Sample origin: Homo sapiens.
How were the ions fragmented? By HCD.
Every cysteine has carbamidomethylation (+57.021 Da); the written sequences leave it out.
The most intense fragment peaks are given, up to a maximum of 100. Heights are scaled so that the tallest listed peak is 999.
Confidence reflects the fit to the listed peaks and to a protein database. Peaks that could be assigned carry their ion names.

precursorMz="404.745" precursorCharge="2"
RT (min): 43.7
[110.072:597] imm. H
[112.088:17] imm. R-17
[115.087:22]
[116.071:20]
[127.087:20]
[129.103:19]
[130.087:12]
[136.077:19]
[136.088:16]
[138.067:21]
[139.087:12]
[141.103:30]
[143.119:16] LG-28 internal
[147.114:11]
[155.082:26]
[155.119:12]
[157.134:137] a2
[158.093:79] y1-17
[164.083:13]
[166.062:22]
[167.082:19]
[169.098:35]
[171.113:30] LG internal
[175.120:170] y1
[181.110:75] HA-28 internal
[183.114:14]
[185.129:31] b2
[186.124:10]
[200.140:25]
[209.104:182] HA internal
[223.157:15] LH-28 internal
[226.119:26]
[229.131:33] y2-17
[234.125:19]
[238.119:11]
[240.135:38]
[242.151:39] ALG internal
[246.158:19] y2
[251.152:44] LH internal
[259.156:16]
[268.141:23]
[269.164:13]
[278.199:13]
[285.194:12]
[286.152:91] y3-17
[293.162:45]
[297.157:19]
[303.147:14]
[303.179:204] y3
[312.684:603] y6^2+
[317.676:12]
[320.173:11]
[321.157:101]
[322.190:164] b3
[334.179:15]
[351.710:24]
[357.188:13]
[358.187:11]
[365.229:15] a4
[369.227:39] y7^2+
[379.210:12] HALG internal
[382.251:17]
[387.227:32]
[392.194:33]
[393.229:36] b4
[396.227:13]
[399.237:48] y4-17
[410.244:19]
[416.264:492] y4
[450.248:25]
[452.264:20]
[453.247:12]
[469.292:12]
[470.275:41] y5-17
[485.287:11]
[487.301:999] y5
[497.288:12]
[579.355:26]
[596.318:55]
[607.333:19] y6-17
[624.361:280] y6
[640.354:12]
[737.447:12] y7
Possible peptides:
1. ALHALGAR (high)
Formula: C35H61N13O9 | Protein: ATPase family gene 2 protein homolog B (AFG2B, Q9BVQ7) | Protein positions: 35-42 | Protein's organism: Homo sapiens | Precursor neutral mass: 807.475 Da | Order not shown by the fragments: none